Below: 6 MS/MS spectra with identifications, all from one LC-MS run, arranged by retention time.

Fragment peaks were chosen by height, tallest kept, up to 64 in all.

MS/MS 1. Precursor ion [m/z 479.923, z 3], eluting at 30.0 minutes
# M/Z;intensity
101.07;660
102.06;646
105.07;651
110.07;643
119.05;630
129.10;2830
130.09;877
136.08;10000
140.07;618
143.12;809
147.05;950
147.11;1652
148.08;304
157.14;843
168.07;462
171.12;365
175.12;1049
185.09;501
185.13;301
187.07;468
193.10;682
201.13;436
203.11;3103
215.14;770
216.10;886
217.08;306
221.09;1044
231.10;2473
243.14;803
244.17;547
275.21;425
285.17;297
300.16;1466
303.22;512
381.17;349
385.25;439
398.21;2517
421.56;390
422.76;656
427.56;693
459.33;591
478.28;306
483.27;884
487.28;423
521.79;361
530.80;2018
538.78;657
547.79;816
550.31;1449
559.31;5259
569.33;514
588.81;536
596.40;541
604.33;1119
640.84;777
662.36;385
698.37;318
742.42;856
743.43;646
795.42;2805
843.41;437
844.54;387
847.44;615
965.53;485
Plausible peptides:
1. TELEGLPEHEKR (prob. 99%)
Bond coverage: 8 of 11
Protein's organism: Leuconostoc gelidum
Order not fixed by the main ion series: T1-E2, G5-L6, H9-E10
Explained peaks: y1 at 175.12 | y2 at 303.22 | y4 at 569.33 | y4(2+) at 285.17 | y5 at 698.37 | y6 at 795.42 | y6(2+) at 398.21 | y8 at 965.53 | y8(2+) at 483.27 | y9(2+) at 547.79 | y10(2+) at 604.33 | b2 at 231.10 | y9-18(2+) at 538.78 | a2 at 203.11 | internal LEG at 300.16 | immonium E at 102.06 | immonium H at 110.07

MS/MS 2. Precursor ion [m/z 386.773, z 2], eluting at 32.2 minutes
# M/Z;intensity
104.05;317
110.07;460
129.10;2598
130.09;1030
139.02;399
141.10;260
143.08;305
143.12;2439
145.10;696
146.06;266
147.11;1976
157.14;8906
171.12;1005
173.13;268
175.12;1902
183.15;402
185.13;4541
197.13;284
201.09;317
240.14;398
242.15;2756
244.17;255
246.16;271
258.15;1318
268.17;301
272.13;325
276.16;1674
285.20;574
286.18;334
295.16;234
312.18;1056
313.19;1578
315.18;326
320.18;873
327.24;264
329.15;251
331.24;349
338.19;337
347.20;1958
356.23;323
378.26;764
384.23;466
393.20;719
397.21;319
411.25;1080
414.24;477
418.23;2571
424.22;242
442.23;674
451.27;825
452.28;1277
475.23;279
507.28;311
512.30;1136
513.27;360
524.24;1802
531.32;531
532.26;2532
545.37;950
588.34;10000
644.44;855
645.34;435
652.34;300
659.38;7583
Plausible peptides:
1. KVTIAIK (prob. 90%)
Bond coverage: 4 of 6
Order not fixed by the main ion series: T3-I4, A5-I6
Explained peaks: y1 at 147.11 | y3 at 331.24 | y5 at 545.37 | y6 at 644.44 | y1-18 at 129.10 | y1-17 at 130.09 | parent-17(2+) at 378.26

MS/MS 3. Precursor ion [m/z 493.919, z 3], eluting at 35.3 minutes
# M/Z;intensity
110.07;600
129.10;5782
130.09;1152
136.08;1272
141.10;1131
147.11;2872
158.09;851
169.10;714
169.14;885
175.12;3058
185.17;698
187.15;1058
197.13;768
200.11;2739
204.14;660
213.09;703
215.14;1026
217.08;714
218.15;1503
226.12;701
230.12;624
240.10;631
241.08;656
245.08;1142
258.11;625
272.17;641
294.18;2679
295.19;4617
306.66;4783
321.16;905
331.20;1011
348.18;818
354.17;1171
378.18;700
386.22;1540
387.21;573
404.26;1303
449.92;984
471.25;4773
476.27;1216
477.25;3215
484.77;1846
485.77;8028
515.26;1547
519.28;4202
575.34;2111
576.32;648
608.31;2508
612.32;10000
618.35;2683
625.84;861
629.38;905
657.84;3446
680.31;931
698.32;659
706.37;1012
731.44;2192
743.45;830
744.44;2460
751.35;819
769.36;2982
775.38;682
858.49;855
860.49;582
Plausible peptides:
1. KYFDGSAVPENPR (prob. 99%)
Bond coverage: 7 of 12
Order not fixed by the main ion series: K1-S6
Explained peaks: y1 at 175.12 | y2 at 272.17 | y3 at 386.22 | y4 at 515.26 | y5 at 612.32 | y5(2+) at 306.66 | b6 at 698.32 | b7 at 769.36 | y1-17 at 158.09 | b6-18 at 680.31 | b7-18 at 751.35 | immonium Y at 136.08

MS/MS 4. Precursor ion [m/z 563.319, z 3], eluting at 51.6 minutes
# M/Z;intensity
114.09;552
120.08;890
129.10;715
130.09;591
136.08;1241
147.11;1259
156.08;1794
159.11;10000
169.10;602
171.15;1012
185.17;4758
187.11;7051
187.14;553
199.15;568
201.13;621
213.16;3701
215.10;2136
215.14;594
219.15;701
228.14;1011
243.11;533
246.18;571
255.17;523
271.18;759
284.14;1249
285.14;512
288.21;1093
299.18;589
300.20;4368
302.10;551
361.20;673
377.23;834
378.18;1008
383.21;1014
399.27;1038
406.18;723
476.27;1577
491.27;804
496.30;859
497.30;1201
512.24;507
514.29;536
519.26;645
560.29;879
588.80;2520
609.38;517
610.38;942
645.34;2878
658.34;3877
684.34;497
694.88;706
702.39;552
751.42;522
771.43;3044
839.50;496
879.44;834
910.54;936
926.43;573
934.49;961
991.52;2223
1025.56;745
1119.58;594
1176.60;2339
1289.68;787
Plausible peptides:
1. SVLVLGGAGYIGSHMVK (prob. 99%)
Bond coverage: 13 of 16
Order not fixed by the main ion series: S1-V2, G7-A8, G12-S13
Explained peaks: y1 at 147.11 | y2 at 246.18 | y3 at 377.23 | y4 at 514.29 | y6 at 658.34 | y7 at 771.43 | y8 at 934.49 | y9 at 991.52 | y11 at 1119.58 | y11(2+) at 560.29 | y12 at 1176.60 | y12(2+) at 588.80 | y13 at 1289.68 | y13(2+) at 645.34 | y14(2+) at 694.88 | y15(2+) at 751.42 | b2 at 187.11 | b3 at 300.20 | b4 at 399.27 | y1-18 at 129.10 | y1-17 at 130.09 | b2-18 at 169.10 | a2 at 159.11 | internal VL-28 at 185.17 | internal VL at 213.16 | internal LGG at 228.14 | internal GGAG at 243.11 | internal LGGA at 299.18 | immonium Y at 136.08

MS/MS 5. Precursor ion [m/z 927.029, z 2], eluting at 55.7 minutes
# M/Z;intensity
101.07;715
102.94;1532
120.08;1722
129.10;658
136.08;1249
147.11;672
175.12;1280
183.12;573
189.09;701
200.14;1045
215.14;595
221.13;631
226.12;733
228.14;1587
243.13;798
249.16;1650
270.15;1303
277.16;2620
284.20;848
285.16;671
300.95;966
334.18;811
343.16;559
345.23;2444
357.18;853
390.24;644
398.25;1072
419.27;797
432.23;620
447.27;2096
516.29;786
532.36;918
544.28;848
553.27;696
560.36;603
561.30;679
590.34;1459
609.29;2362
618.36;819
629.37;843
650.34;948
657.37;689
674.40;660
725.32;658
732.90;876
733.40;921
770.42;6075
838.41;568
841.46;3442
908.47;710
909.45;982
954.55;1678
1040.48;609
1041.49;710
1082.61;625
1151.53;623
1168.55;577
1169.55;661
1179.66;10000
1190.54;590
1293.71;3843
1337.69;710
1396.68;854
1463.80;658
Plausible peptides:
1. LYLGINPQLAPQIQER (prob. 99%)
Bond coverage: 11 of 15
Order not fixed by the main ion series: L1-Y2, P11-I13, Q14-E15
Explained peaks: y1 at 175.12 | y3 at 432.23 | y6 at 770.42 | y7 at 841.46 | y8 at 954.55 | y9 at 1082.61 | y10 at 1179.66 | y10(2+) at 590.34 | y11 at 1293.71 | y13 at 1463.80 | b2 at 277.16 | b3 at 390.24 | b4 at 447.27 | b6 at 674.40 | b6-17 at 657.37 | a2 at 249.16 | a4 at 419.27 | internal IN-28 at 200.14 | internal PQ at 226.12 | internal IN at 228.14 | internal LGI at 284.20 | internal GIN at 285.16 | internal YLG at 334.18 | immonium Q at 101.07 | immonium Y at 136.08

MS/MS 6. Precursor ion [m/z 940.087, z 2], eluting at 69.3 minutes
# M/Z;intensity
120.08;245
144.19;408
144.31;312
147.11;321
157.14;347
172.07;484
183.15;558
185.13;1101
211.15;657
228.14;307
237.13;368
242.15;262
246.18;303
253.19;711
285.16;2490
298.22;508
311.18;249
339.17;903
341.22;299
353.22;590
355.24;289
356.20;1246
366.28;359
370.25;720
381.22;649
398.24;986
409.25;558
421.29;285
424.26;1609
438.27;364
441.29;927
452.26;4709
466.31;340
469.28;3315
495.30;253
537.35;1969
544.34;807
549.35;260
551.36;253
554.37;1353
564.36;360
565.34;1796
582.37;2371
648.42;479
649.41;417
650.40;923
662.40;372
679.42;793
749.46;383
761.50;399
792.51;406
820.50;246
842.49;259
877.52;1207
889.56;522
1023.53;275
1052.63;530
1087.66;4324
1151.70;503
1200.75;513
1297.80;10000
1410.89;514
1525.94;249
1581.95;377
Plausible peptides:
1. LAIGNLPLPIGAVLQYVK (prob. 99%)
Bond coverage: 15 of 17
Protein's organism: Leuconostoc gelidum
Order not fixed by the main ion series: L1-A2, L14-Q15
Explained peaks: y1 at 147.11 | y2 at 246.18 | y3 at 409.25 | y5 at 650.40 | y6 at 749.46 | y7 at 820.50 | y8 at 877.52 | y10 at 1087.66 | y10(2+) at 544.34 | y11 at 1200.75 | y12 at 1297.80 | y12(2+) at 649.41 | y13 at 1410.89 | y15 at 1581.95 | b2 at 185.13 | b3 at 298.22 | b4 at 355.24 | b5 at 469.28 | b6 at 582.37 | b7 at 679.42 | b8 at 792.51 | b9 at 889.56 | b5-17 at 452.26 | b6-18 at 564.36 | b6-17 at 565.34 | b7-17 at 662.40 | a2 at 157.14 | a5 at 441.29 | a6 at 554.37 | internal GN at 172.07 | internal LP-28 at 183.15 | internal LP at 211.15 | internal NL at 228.14 | internal LQ at 242.15 | internal IGN at 285.16 | internal VLQ at 341.22 | internal AIGN at 356.20 | internal IGNL at 398.24 | internal LPLP at 421.29 | internal NLPL at 438.27 | internal PLPIGA at 549.35 | internal PIGAVL at 551.36

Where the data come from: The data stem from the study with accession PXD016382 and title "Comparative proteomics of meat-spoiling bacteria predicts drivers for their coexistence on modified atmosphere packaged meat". Experimental condition: material: bacterial cells; medium: meat simulation medium; time: exponential growth phase. The digesting enzyme was trypsin. MS instrument: Q Exactive HF-X | fragmentation: HCD.